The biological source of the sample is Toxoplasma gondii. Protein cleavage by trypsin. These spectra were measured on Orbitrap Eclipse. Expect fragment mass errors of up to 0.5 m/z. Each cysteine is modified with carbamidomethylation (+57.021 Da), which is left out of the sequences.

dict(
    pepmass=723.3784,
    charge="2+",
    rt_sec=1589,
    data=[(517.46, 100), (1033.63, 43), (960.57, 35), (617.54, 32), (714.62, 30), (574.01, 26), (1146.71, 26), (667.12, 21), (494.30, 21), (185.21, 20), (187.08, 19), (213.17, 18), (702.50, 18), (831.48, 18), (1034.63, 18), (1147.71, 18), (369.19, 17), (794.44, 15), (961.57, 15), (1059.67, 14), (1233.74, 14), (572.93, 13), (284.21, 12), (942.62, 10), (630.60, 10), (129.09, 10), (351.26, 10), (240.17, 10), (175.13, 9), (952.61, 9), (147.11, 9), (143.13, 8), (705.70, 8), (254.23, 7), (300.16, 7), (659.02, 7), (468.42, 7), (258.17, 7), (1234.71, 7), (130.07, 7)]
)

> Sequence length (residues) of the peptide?
13 residues long.

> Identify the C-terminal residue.
Lysine, K.

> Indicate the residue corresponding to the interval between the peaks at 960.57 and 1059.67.
Peak-to-peak difference 99.10; matches valine (V), residue mass 99.07.

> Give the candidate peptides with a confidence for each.
EGISVEEGQKLEK
Conf.: 99%

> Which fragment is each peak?
147.11 [y1] | 517.46 [y4] | 702.50 [y6] | 831.48 [y7] | 960.57 [y8] | 1059.67 [y9] | 1146.71 [y10] | 574.01 [y10++] | 630.60 [y11++] | 659.02 [y12++] | 187.08 [b2] | 300.16 [b3] | 129.09 [y1-H2O] | 258.17 [y2-H2O] | 942.62 [y8-H2O] | 369.19 [b4-H2O] | 468.42 [b5-H2O] | 714.62 [precursor-H2O++] | 961.57 [y8 isotope] | 1147.71 [y10 isotope]

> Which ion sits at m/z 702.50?
m/z 702.50, ion y6, the last 6 residues (GQKLEK), charge 1+.